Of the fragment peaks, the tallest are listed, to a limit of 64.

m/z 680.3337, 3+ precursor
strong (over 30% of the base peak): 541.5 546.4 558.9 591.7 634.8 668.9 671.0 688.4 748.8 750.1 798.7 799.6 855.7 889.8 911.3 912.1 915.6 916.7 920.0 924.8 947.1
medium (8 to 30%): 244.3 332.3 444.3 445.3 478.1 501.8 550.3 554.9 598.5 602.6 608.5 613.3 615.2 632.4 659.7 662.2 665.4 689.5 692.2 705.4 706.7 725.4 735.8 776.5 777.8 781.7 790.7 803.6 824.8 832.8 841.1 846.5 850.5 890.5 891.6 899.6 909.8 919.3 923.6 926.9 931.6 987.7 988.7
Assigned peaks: 244.3 y2 +PK, 444.3 y4 +SL, 541.5 y5 +P, 688.4 y6 +F, 803.6 y7 +D, 931.6 y8 +Q, 501.8 y9^2+ +A, 558.9 y10^2+ +N, 632.4 y11^2+ +F, 781.7 y14^2+ +LNA, 478.1 b4, 705.4 b6 +LN, 776.5 b7 +A, 923.6 b8 +F, 554.9 b10^2+ +NA, 750.1 b13^2+ +QDF, 798.7 b14^2+ +P, 947.1 b17^2+ +SLP, 332.3 b3-NH3, 889.8 b16-H2O^2+, 689.5 y6 iso1
Likeliest peptide: NSFELNAFNAQDFPSLPK
Confidence in the match: high
Calculated monoisotopic mass: 2037.9796 Da
Mass error: -0.2 ppm
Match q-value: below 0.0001

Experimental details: Species listed for the study: Bathymodiolus thermophilus and Bathymodiolus azoricus. Sample details: material: gill tissue. Peptides were produced with trypsin as the protease. The fragment scans are low resolution (about ±0.5 m/z).